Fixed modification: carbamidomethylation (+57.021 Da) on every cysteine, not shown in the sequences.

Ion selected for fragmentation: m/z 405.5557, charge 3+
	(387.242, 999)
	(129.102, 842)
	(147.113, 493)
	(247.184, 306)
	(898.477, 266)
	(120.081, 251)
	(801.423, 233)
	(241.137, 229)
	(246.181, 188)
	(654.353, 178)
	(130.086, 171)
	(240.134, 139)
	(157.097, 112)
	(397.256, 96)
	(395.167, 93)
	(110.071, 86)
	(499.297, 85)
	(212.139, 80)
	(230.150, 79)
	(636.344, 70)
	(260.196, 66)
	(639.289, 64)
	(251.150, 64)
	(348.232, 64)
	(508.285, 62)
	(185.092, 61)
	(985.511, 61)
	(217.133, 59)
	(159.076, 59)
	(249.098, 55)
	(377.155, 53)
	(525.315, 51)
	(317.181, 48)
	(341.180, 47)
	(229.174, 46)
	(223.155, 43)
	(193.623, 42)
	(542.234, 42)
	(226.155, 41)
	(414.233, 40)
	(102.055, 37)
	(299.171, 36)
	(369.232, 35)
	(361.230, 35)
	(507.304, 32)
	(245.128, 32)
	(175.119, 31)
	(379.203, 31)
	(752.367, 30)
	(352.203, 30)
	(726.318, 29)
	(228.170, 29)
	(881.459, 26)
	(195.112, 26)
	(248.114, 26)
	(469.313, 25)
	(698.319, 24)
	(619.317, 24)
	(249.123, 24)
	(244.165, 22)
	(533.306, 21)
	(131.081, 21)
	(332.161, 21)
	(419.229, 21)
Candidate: TKSPFEQHIK
Estimated confidence: very strong, 99%
Modified residues: none
Chemical formula: C55H87N15O16
Calculated mass: 1213.6455 Da
Intensity explained: 53%
Bonds covered: 8 of 9
Observed mass: 1213.645 Da
Fragment ions:
ion	m/z
immonium E	102.06
immonium H	110.07
immonium F	120.08
y1-H2O	129.10
y1-NH3	130.09
y1	147.11
b2-H2O	212.14
b2	230.15
y2	260.20
b3-H2O	299.17
b3	317.18
internal SPF	332.16
internal EQH-H2O	377.16
internal EQH	395.17
y3	397.26
b4	414.23
y4-H2O	507.30
y4-NH3	508.29
y4	525.32
internal FEQH	542.23
y5-H2O	636.34
internal PFEQH	639.29
y5	654.35
internal PFEQHI	752.37
y6	801.42
y7	898.48
y8	985.51

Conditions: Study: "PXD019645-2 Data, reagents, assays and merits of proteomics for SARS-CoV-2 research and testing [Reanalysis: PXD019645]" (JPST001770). The protease used was trypsin. Acquisition was done on Orbitrap Fusion Lumos.